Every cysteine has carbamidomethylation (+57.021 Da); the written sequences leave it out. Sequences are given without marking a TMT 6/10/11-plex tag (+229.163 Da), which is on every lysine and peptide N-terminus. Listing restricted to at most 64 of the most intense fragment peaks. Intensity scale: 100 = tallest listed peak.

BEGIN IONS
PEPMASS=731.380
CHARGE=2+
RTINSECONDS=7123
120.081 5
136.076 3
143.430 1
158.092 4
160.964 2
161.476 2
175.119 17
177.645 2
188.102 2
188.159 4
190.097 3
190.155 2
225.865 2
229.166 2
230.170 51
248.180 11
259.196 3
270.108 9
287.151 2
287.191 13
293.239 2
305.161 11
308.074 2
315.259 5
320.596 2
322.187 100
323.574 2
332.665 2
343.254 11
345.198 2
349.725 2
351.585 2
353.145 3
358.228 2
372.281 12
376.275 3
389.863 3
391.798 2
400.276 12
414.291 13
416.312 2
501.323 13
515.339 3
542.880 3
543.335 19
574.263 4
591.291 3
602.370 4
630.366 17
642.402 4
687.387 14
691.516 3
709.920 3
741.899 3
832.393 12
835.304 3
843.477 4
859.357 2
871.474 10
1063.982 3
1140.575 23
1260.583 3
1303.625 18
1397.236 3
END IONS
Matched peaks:
120.081: imm F
158.092: y1-NH3
175.119: y1
230.170: cleaved tag
259.196: a1
270.108: int. PGD
287.191: b1
305.161: y2-NH3
322.187: y2
372.281: a2
400.276: b2
501.323: b3
574.263: y5-NH3
591.291: y5
602.370: a4
630.366: b4
687.387: b5
832.393: y8
843.477: a7
871.474: b7
1140.575: b10
Likeliest peptide: GLTEGPSPGDFR
Chance of being right: 99%
Modifications: only the fixed ones | Formula: C61[13C]4H101N16[15N]O21 | Calculated mass: 1460.7462 Da | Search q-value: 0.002 | Order not shown by the fragments: P6-S7, P8-D10

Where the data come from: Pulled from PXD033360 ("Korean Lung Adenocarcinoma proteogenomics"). Sampled organism(s): Homo sapiens. Experimental condition: material: lung tissue; clinical group: never-smoker lung adenocarcinoma without EGFR or ALK alteration; extract: tryptic peptides, high-pH reversed-phase fraction, global proteome; fraction: 5. Enzymatic digestion was performed using trypsin. Setup: Q Exactive, HCD.